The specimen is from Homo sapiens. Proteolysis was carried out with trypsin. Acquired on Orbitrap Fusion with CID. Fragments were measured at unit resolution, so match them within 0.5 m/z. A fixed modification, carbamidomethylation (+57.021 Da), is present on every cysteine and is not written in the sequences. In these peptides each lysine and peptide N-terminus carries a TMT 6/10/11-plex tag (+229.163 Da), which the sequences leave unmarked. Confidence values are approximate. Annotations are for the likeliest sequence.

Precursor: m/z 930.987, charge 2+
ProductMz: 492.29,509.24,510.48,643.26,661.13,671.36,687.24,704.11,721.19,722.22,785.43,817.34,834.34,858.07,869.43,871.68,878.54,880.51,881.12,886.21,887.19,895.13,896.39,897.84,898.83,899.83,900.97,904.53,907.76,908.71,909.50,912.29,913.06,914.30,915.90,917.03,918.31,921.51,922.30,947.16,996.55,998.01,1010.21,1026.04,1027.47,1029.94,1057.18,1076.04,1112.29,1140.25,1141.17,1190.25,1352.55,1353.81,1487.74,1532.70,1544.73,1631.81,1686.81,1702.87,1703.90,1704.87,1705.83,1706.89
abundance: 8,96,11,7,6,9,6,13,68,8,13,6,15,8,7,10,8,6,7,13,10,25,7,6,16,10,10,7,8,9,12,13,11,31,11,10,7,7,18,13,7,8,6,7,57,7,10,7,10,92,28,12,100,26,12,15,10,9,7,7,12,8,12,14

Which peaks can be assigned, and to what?
1352.55 -> b11; 509.24 -> y4; 1140.25 -> b9; 721.19 -> y6; 1027.47 -> b8; 914.30 -> b7; 1141.17 -> b9 13C; 834.34 -> y7; 785.43 -> b6; 704.11 -> y6-NH3; 947.16 -> y8; 1190.25 -> y10; 1487.74 -> y13; 1544.73 -> y14; 671.36 -> b5; 722.22 -> y6 13C; 1686.81 -> b14; 896.39 -> b7-H2O; 817.34 -> y7-NH3

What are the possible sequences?
SGPSLNELIPDGYNR
Certainty: 99%